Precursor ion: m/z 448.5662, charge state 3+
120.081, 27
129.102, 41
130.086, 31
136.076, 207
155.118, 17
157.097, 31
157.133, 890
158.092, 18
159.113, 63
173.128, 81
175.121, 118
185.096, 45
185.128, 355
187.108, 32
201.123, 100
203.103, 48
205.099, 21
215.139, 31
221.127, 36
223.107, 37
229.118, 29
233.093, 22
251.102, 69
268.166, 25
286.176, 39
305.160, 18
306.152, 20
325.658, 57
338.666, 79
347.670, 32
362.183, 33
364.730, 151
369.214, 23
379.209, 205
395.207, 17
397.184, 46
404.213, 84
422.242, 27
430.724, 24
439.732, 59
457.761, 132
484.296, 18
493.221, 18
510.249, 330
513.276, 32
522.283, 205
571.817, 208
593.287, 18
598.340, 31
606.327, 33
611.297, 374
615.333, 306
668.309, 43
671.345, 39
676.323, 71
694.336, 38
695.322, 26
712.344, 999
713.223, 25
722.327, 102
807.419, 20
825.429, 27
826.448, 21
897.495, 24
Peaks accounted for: 120.081 immonium F | 158.092 y(1)-NH3 | 175.121 y(1) | 338.666 b(6)-H2O++ | 347.670 b(6)++ | 395.207 b(7)-H2O++ | 404.213 b(7)++ | 571.817 y(9)++ | 606.327 y(10)-H2O++ | 615.333 y(10)++ | 676.323 b(6)-H2O | 694.336 b(6) | 807.419 b(7) | 897.495 y(7)-H2O
Suggested sequence: NSNLQHINFTR [90%]
Modifications: none
Monoisotopic mass: 1342.6742 Da
Share of listed intensity explained: 17%
Bonds covered: 5 of 10
Protein match: BDNF/NT-3 growth factors receptor (NTRK2, Q16620)
Protein positions: 114-124
Species: Homo sapiens
Order not shown by the fragments: N3-H6, N8-T10

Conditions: The sample was taken from Homo sapiens. Experimental condition: strain: A431; treatment: BH3-mimetic cocktail (ABT-737 plus S63845); dose: 2.5 µM ABT-737, 0.5 µM S63845. Protease for the digest: trypsin. Note that the data were acquired on Orbitrap Eclipse with HCD fragmentation.